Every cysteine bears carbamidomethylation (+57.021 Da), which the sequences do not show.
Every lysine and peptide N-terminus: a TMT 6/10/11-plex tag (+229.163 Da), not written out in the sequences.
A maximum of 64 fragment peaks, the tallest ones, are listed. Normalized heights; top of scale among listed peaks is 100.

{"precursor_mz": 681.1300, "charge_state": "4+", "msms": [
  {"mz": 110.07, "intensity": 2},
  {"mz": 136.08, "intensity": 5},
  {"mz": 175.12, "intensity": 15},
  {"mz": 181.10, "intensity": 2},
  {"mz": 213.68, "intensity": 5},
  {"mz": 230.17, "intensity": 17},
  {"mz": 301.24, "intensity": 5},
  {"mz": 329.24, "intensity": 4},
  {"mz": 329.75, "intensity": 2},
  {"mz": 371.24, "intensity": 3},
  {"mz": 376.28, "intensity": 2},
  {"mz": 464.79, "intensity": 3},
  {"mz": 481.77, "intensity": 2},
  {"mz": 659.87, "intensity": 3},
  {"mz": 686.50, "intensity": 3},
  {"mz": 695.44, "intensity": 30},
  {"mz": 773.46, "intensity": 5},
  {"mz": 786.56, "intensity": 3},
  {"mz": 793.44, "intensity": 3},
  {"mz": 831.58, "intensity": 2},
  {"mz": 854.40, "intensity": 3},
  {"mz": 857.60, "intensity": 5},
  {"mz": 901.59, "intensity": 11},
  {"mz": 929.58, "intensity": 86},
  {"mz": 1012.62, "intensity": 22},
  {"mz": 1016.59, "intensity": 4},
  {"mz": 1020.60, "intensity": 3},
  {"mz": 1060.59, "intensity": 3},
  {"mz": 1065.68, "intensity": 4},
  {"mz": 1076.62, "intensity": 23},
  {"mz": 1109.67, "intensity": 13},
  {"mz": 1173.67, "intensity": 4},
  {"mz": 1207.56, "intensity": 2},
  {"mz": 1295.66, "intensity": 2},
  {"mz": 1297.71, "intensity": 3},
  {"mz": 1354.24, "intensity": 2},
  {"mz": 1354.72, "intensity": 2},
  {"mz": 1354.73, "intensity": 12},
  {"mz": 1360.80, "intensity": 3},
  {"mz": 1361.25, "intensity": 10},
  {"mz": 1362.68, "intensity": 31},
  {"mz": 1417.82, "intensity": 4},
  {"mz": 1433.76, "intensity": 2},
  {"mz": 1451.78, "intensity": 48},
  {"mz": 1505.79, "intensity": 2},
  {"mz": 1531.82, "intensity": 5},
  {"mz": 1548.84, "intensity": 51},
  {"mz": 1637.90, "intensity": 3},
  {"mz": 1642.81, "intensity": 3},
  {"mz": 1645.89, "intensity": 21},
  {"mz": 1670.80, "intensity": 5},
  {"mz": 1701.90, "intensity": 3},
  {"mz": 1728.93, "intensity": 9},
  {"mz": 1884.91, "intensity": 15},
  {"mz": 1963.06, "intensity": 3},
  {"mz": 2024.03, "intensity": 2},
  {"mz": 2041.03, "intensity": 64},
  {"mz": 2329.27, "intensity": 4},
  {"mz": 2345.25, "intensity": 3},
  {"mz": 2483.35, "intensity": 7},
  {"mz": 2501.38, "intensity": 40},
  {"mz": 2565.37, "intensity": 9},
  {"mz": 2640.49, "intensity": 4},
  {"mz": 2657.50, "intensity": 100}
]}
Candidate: VKQDM(ox)PPPGGYGPIDYKR
Match confidence: 0.99
PTMs: oxidation on M5
Molecular formula: C115[13C]12H200N27[15N]3O33S
Precursor mass error: -0.7 ppm
Cleavages seen: 11 of 17
Taxon: Homo sapiens
Order taken from the database: Q3-D4, G10-G12, P13-D15, Y16-K17
Ions assigned: 175.12 -> y1, 695.44 -> y3, 1020.60 -> y6, 1297.71 -> y9, 1354.73 -> y10, 1451.78 -> y11, 1548.84 -> y12, 1645.89 -> y13, 329.24 -> b1, 686.50 -> b2, 929.58 -> b4, 1076.62 -> b5, 1173.67 -> b6, 1701.90 -> b12, 793.44 -> y4-NH3, 1060.59 -> y7-NH3, 1531.82 -> y12-NH3, 1728.93 -> y14-CH4SO, 2329.27 -> y17-CH4SO, 1012.62 -> b5-CH4SO, 1109.67 -> b6-CH4SO, 1360.80 -> b9-CH4SO, 1417.82 -> b10-CH4SO, 1637.90 -> b12-CH4SO, 1963.06 -> b15-CH4SO, 301.24 -> a1, 786.56 -> a3, 901.59 -> a4, 1361.25 -> precursor^2+, 136.08 -> imm Y, 230.17 -> cleaved tag

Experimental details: Sample source (organism): Homo sapiens. Sample details: material: esophageal biopsy; multiplexed: Barrett's esophagus, paired adjacent normal and non-Barrett's control biopsies. Proteins were cut into peptides with trypsin. Instrument for these spectra: Q Exactive HF-X. Fragment m/z values are singly charged equivalents where a charge could be assigned, and as recorded otherwise.